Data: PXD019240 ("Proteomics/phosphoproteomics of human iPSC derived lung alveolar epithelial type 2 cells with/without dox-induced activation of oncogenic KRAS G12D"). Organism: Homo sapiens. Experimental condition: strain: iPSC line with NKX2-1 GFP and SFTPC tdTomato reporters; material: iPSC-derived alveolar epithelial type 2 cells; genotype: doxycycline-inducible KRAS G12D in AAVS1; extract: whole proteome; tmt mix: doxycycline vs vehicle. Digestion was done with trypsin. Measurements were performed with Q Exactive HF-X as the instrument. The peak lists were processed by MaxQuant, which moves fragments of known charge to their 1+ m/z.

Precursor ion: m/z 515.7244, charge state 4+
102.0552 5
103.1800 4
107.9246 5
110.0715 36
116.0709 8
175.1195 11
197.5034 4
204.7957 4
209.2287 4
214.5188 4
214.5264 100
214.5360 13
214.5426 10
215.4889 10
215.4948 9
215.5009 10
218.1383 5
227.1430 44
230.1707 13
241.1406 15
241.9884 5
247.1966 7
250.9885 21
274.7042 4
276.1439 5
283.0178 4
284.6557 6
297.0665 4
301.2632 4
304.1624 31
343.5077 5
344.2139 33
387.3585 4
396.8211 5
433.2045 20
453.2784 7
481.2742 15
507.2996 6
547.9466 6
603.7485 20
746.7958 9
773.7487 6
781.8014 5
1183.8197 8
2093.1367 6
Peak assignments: 175.1195 y(1) +R | 304.1624 y(2) +E | 433.2045 y(3) +E | 603.7485 y(9)++ | 746.7958 y(12)++ +GND | 344.2139 b(1) +[TMT6plex]-N | 481.2742 b(2) +H | 241.1406 b(2)++ | 284.6557 b(3)++ +S | 781.8014 y(13)-NH3++ | 276.1439 b(3)-NH3++ | 453.2784 a(2) | 102.0552 Imm-E | 110.0715 Imm-H | 230.1707 cleaved tag
Leading candidate: [TMT6plex]-NHSGNDERDEEDEER 0.99
Precursor error: +0.4 ppm | Explained intensity: 41% | Cleavages seen: 7 of 14 | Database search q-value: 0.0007 | Protein's organism: Homo sapiens | Order not shown by the fragments: G4-D6, E7-D12